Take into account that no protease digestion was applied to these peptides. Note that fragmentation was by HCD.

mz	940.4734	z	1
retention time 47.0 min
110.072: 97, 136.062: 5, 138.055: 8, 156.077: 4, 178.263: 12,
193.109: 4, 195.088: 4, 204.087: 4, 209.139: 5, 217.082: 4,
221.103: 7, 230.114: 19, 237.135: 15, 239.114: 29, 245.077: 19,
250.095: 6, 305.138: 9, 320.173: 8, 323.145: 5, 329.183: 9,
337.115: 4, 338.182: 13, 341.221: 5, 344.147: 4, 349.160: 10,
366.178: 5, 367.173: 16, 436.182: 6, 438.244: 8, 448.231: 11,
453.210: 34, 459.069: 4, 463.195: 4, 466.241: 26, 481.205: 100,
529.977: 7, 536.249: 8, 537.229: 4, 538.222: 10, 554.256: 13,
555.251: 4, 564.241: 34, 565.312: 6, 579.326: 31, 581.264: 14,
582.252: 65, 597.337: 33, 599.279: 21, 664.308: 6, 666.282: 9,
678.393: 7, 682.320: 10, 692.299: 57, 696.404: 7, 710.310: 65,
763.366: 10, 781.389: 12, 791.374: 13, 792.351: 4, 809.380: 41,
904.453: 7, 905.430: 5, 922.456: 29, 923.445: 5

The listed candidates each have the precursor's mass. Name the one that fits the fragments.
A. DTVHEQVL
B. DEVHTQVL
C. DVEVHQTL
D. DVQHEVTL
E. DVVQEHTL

B
For the b and y ions, the match counts are 5 for A, 8 for B, 3 for C, 1 for D and 1 for E.

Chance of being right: 99%
Interpreted peaks:
110.07: H immonium
209.14: int VH-28
217.08: a2
221.10: int HT-18
230.11: int TQ
237.14: int VH
239.11: int HT
245.08: b2
320.17: int VHT-18
329.18: int TQV
338.18: int VHT
341.22: y3-18
344.15: b3
349.16: int HTQ-18
366.18: int EVH
367.17: int HTQ
453.21: a4
463.20: b4-18
466.24: int VHTQ
481.21: b4
554.26: a5
564.24: b5-18
579.33: y5-18
582.25: b5
597.34: y5
678.39: y6-18
682.32: a6
692.30: b6-18
696.40: y6
710.31: b6
781.39: a7
791.37: b7-18
792.35: b7-17
809.38: b7
922.46: precursor-18
923.45: precursor-17